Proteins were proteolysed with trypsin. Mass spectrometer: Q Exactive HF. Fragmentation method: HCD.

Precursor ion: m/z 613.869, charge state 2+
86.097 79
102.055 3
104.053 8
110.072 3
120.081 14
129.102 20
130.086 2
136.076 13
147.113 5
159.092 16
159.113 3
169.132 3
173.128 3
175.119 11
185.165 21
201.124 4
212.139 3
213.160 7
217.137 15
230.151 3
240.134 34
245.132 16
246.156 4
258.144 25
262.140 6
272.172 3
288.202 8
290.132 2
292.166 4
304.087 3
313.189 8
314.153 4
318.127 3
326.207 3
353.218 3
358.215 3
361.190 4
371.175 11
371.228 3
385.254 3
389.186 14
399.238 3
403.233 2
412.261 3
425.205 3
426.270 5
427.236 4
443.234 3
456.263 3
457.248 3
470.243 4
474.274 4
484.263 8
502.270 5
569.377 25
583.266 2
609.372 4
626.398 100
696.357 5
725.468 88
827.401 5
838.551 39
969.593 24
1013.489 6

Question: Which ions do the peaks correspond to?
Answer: 626.398 y6; 725.468 y7; 86.097 L/I immonium; 838.551 y8; 240.134 b3-H2O; 569.377 y5; 258.144 b3; 969.593 y9; 245.132 internal-IM; 217.137 internal-IM-CO; 389.186 b4; 175.119 y1; 371.175 b4-H2O; 104.053 M immonium; 484.263 b5-H2O; 502.270 b5; 246.156 y2; 609.372 y6-NH3; 474.274 a5; 361.190 a4; 201.124 internal-SI; 358.215 internal-IML; 173.128 internal-SI-CO; 230.151 a3

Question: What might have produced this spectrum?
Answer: GSIMLVGPLLAR
Confidence: high, 99%
Apparently also in the isolation window: LVWMLSAYKD [z=2] - 213.160 b2; 262.140 y2; 399.238 b3; 425.205 y3; 696.357 y6; 827.401 y7